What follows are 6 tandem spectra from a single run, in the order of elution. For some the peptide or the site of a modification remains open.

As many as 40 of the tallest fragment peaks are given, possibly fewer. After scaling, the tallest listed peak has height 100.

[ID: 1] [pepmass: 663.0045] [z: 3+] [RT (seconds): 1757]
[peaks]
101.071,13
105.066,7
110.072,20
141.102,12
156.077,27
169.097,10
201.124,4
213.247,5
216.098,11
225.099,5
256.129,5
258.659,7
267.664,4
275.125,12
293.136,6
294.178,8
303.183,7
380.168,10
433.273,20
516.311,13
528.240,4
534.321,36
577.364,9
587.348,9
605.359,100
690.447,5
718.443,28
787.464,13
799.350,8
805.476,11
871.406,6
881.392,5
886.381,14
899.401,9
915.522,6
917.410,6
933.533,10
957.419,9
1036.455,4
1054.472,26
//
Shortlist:
* (tmtpro)-QTAISQPASGNTFSHH, near certain, 99%
Fragment assignments: immonium Q at 101.071, immonium H at 110.072, int. PA-CO at 141.102, y1 at 156.077, int. PA at 169.097, int. IS at 201.124, int. SQ at 216.098, int. SH at 225.099, int. PAS at 256.129, y2-H2O at 275.125, y2 at 293.136, y3 at 380.168, b1 at 433.273, b2-H2O at 516.311, int. PASGNT at 528.240, b2 at 534.321, a3 at 577.364, b3-H2O at 587.348, b3 at 605.359, a4 at 690.447, b4 at 718.443, b5-H2O at 787.464, y7 at 799.350, b5 at 805.476, y8 at 886.381, b6-H2O at 915.522, b6 at 933.533, y9 at 957.419, y10-H2O at 1036.455, y10 at 1054.472

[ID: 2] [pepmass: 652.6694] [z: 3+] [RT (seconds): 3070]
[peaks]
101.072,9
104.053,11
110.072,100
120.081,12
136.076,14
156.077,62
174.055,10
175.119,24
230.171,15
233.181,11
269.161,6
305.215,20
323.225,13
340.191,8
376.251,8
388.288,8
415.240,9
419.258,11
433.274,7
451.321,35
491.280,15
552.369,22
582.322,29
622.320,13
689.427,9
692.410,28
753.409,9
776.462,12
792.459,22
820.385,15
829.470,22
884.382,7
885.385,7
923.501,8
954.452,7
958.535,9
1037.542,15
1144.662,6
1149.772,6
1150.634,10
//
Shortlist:
* (tmtpro)-GEMM(ox)DLQHGSLFLR with an M+2 precursor, very likely, 85%
* another sequence or form, long shot, 15%
Fragment assignments: immonium Q at 101.072, immonium M at 104.053, immonium H at 110.072, immonium F at 120.081, y1 at 175.119, intact tag at 305.215, y7^2 at 415.240, b2 at 491.280, b3 at 622.320, y6 at 692.410, b5-CH4SO at 820.385, y7 at 829.470, b5 at 884.382, b5 iso1 at 885.385

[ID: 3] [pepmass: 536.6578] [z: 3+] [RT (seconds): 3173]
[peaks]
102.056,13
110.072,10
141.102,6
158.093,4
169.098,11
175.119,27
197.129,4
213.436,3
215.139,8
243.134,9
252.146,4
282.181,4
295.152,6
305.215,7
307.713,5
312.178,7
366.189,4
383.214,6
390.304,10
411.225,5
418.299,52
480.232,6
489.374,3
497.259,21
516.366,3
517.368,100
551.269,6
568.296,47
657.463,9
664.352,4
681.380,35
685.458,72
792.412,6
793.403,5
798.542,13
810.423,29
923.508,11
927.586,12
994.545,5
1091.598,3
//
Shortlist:
* (tmtpro)-IVPALEIANAHR, near certain, 99%
Fragment assignments: immonium E at 102.056, immonium H at 110.072, int. PA-CO at 141.102, y1-NH3 at 158.093, int. PA at 169.098, y1 at 175.119, int. VP at 197.129, int. LE-CO at 215.139, int. LE at 243.134, int. PAL at 282.181, y2-NH3 at 295.152, intact tag at 305.215, y2 at 312.178, y3-NH3 at 366.189, y3 at 383.214, a1 at 390.304, int. PALE at 411.225, b1 at 418.299, y4-NH3 at 480.232, a2 at 489.374, y4 at 497.259, b2 at 517.368, y5-NH3 at 551.269, y5 at 568.296, a4 at 657.463, y6-NH3 at 664.352, y6 at 681.380, b4 at 685.458, y7-H2O at 792.412, y7-NH3 at 793.403, b5 at 798.542, y7 at 810.423, y8 at 923.508, b6 at 927.586, y9 at 994.545, y10 at 1091.598

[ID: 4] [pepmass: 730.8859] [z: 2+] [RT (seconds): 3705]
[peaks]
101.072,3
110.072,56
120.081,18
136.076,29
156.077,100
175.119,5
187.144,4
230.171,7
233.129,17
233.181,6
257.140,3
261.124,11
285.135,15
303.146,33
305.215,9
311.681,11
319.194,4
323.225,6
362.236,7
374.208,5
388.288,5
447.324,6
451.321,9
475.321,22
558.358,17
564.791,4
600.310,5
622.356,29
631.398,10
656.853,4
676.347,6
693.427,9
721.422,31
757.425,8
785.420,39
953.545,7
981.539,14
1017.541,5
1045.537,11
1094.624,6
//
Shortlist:
* (tmtpro)-GLM(ox)YPYIFH, near certain, 99%
Fragment assignments: immonium H at 110.072, immonium F at 120.081, immonium Y at 136.076, y1 at 156.077, int. YP-CO at 233.129, int. YP at 261.124, y2-H2O at 285.135, y2 at 303.146, intact tag at 305.215, b1 at 362.236, int. PYI at 374.208, a2 at 447.324, b2 at 475.321, b3-CH4SO at 558.358, b3 at 622.356, y5 at 676.347, b4-CH4SO at 721.422, a4 at 757.425, b4 at 785.420, b6-CH4SO at 981.539, a6 at 1017.541, b6 at 1045.537, b7-CH4SO at 1094.624

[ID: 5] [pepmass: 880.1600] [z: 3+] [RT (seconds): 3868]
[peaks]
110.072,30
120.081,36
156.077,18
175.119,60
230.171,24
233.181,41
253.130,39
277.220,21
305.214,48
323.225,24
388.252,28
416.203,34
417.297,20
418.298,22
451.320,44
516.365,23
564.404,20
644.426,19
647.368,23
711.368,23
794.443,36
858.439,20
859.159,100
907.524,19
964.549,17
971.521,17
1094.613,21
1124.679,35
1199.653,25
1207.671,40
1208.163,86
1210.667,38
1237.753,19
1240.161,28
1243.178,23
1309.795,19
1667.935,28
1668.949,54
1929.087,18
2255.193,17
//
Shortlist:
* (tmtpro)-M(ox)SATFIGNSTAIQELFK(tmtpro)R, long shot, 35%
* (tmtpro)-M(ox)ASTFIGNSTAIQELFK(tmtpro)R, long shot, 25%
* (tmtpro)-MSSTFIGNSTAIQELFK(tmtpro)R, long shot, 20%
* another sequence or form, long shot, 20%
Fragment assignments (first sequence): immonium F at 120.081, y1 at 175.119, intact tag at 305.214, b4-CH4SO at 647.368, b4 at 711.368, b5-CH4SO at 794.443, b5 at 858.439, b6-CH4SO at 907.524, y14^2 at 964.549, b6 at 971.521, y6 at 1124.679, y7 at 1237.753, y12 at 1667.935, y12 iso1 at 1668.949

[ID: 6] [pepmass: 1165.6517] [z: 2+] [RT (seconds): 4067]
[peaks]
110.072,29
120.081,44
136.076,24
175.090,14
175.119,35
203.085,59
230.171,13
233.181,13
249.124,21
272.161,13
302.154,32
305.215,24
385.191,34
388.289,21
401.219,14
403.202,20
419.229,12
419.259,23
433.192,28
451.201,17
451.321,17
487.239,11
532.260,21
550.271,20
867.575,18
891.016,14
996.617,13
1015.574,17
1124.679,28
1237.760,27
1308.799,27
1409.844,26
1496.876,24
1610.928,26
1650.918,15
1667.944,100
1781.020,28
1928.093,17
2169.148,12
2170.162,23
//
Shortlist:
* MAVTFIGNSTAIQELFK(tmtpro)R, near certain, 99%
Fragment assignments: immonium F at 120.081, a2 at 175.090, y1 at 175.119, b2 at 203.085, int. TF at 249.124, int. AVT at 272.161, b3 at 302.154, intact tag at 305.215, b4-H2O at 385.191, b4 at 403.202, int. AVTF at 419.229, b5-H2O at 532.260, b5 at 550.271, y4 at 867.575, y13^2 at 891.016, y5 at 996.617, y6 at 1124.679, y7 at 1237.760, y8 at 1308.799, y9 at 1409.844, y10 at 1496.876, y11 at 1610.928, y12-NH3 at 1650.918, y12 at 1667.944, y13 at 1781.020, y14 at 1928.093

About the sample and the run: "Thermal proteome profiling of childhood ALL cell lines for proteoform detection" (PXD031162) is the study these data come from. The material is from Homo sapiens. Experimental condition: material: cells; health: childhood B cell precursor acute lymphoblastic leukemia; extract: soluble protein after heat treatment; fraction: 55. Proteins were proteolysed with trypsin. MS/MS on Q Exactive HF, fragmentation by HCD.